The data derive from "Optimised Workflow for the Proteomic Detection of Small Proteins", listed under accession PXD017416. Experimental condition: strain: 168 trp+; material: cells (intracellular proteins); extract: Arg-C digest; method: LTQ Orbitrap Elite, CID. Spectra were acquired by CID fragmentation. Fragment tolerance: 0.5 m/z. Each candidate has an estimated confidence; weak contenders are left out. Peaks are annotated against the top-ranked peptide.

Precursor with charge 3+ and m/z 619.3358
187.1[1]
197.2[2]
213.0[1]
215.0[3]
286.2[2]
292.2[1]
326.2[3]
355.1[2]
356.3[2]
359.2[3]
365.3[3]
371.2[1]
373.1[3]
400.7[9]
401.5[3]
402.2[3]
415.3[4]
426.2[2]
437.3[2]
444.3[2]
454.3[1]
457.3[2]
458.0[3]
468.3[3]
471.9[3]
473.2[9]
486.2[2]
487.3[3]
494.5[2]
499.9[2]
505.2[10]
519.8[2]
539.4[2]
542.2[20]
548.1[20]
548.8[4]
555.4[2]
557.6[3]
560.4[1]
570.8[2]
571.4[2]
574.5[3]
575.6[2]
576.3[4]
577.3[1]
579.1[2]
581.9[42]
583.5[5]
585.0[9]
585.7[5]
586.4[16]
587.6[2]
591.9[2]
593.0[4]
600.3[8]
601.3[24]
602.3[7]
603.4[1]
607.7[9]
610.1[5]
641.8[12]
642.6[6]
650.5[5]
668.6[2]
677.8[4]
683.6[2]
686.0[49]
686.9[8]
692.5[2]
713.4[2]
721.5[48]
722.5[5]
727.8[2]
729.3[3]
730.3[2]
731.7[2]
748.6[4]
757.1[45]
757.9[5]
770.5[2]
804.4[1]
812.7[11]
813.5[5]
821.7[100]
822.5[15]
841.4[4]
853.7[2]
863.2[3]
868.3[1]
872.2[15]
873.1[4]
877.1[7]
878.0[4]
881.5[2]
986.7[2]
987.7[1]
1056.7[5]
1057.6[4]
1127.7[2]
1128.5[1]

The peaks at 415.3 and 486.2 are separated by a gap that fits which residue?
For a gap of 70.9, the match is alanine (A), with residue mass 71.0.

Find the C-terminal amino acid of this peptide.
The residue is arginine (R).

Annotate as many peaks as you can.
473.2 (y4), 601.3 (y5), 729.3 (y6), 400.7 (y7++), 586.4 (y11++), 650.5 (y12++), 686.0 (y13++), 721.5 (y14++), 757.1 (y15++), 505.2 (y15+++), 821.7 (y16++), 548.1 (y16+++), 872.2 (y17++), 581.9 (y17+++), 215.0 (b2), 415.3 (b4), 486.2 (b5), 1056.7 (b11), 812.7 (y16-H2O++), 542.2 (y16-H2O+++), 326.2 (b3-H2O), 468.3 (b5-H2O), 539.4 (b6-H2O), 641.8 (y12-H2O++ or y12-NH3++), 602.3 (y5 13C), 730.3 (y6 13C)

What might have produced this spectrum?
LTEAAAQGKGEAKQAVQR (0.99)

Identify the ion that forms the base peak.
Peak m/z 821.7 -> y16++: the last 16 residues (EAAAQGKGEAKQAVQR), charge 2+.

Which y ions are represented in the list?
y4, y5, y6, y7, y11, y12, y13, y14, y15, y16 and y17.

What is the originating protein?
Uncharacterized protein YpgR (ypgR, P54169), residues 188 to 205.

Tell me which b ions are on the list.
b2, b4, b5 and b11.